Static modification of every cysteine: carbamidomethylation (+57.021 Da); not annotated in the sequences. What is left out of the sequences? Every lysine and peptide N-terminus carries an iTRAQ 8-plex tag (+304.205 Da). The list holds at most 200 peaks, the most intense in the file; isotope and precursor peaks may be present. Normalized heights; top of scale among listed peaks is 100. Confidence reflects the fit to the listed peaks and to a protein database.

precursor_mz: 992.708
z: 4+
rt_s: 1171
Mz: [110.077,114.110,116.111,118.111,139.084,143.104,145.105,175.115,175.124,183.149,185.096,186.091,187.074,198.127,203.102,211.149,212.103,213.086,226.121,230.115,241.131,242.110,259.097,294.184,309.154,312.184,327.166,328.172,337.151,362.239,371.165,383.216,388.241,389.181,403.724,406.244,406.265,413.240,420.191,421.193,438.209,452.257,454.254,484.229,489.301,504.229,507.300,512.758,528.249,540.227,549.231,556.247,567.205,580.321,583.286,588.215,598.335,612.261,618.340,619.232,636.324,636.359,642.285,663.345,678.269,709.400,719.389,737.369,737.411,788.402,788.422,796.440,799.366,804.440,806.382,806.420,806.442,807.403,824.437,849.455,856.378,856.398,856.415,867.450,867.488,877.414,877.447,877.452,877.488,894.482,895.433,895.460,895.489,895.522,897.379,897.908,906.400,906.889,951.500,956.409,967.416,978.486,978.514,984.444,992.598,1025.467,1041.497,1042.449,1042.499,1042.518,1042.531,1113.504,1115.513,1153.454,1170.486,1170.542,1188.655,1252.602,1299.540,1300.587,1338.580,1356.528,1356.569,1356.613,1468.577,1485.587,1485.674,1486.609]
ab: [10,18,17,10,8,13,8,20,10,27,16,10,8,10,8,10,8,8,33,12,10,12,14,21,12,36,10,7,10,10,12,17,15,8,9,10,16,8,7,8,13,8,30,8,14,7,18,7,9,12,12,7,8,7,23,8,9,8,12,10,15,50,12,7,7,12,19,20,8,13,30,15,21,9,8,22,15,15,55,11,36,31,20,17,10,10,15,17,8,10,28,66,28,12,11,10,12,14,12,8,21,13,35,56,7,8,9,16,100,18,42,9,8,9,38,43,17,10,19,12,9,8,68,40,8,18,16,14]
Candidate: TTETSAM[Oxidation]PLTTGQTSAEEPQTEGEGEQGSEEAAHR
Est. probability: 99%
Theoretical neutral mass: 3966.7816 Da
Matched intensity: 42%
Cleavages seen: 18 of 34
Protein: Caldesmon 1 (CALD1, A0ABI7WYJ1)
Organism: Felis catus
Measured neutral mass: 3966.803 Da
Annotation: 312.184 = y2+, 383.216 = y3+, 454.254 = y4+, 583.286 = y5+, 799.366 = y7+, 856.398 = y8+, 984.444 = y9+, 1113.504 = y10+, 1299.540 = y12+, 1356.569 = y13+, 906.400 = y17++, 406.265 = b1+, 507.300 = b2+, 636.359 = b3+, 737.411 = b4+, 824.437 = b5+, 895.460 = b6+, 1042.499 = b7+, 420.191 = y8-NH3++, 967.416 = y9-NH3+, 1338.580 = y13-H2O+, 1468.577 = y14-NH3+, 897.379 = y17-H2O++, 489.301 = b2-H2O+, 618.340 = b3-H2O+, 719.389 = b4-H2O+, 806.420 = b5-H2O+, 877.452 = b6-H2O+, 978.514 = b7-CH4SO+, 709.400 = a4+, 796.440 = a5+, 309.154 = internal PQT-H2O, 327.166 = internal PQT, 413.240 = internal PLTT, 114.110 = reporter ion, 116.111 = reporter ion, 118.111 = reporter ion

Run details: The sample analysed here came from Felis catus. Recorded for this sample: time: 7 days post-infection. Digestion was done with trypsin. The data come from TripleTOF 5600.